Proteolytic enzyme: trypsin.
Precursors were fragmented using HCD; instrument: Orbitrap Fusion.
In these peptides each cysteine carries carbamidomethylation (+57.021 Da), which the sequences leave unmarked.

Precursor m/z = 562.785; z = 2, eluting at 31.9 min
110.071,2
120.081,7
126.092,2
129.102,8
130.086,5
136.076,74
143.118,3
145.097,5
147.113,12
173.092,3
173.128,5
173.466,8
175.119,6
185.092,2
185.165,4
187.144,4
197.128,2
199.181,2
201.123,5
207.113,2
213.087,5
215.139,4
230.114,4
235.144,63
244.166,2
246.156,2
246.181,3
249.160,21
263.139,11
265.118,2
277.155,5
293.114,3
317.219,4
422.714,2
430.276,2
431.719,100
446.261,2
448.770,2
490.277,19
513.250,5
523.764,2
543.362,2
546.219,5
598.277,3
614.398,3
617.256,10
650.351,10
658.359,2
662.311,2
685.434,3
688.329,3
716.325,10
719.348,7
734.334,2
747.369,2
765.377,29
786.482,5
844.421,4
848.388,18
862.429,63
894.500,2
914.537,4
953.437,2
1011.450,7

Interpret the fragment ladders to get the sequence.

With m/z 562.785 and charge 2+, the precursor has a neutral mass of 1123.555 Da.

The y series goes from the C-terminus, and its starting value is water plus a proton (19.018):
y1 147.113: +128.095 = K
y2 246.181: +99.068 = V
y3 317.219: +71.038 = A
y4 446.261: +129.042 = E
y6 650.351: +204.090 = a gap that may be F + G (this step gives no order)
y7 765.377: +115.026 = tentatively D
y8 862.429: +97.052 = P
MH+ exceeds the last y ion by 262.13, corresponding to a gap that may be V + Y (this step gives no order)

Putting the steps together: <gap 262.13>P<gap 115.026><gap 204.090>EAVK. This is not a full sequence.

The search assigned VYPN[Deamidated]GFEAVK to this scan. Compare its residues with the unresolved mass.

Gap 262.13 -> VY (262.132)
Gap 115.026 -> N[Deamidated] (115.027)
Gap 204.090 -> GF (204.090)
Calculated mass 1123.555 Da; observed 1123.555 Da.

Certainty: secure
Assigned peaks: {"120.081": "immonium F", "129.102": "y1-18", "130.086": "y1-17", "136.076": "immonium Y", "147.113": "y1", "185.092": "int PN[Deamidated]-28", "213.087": "int PN[Deamidated]", "235.144": "a2", "246.181": "y2", "263.139": "b2", "317.219": "y3", "422.714": "y8-18^2", "431.719": "y8^2", "446.261": "y4", "513.250": "y9^2", "546.219": "int PN[Deamidated]GFE", "617.256": "int PN[Deamidated]GFEA", "650.351": "y6", "747.369": "y7-18", "765.377": "y7", "844.421": "y8-18", "862.429": "y8"}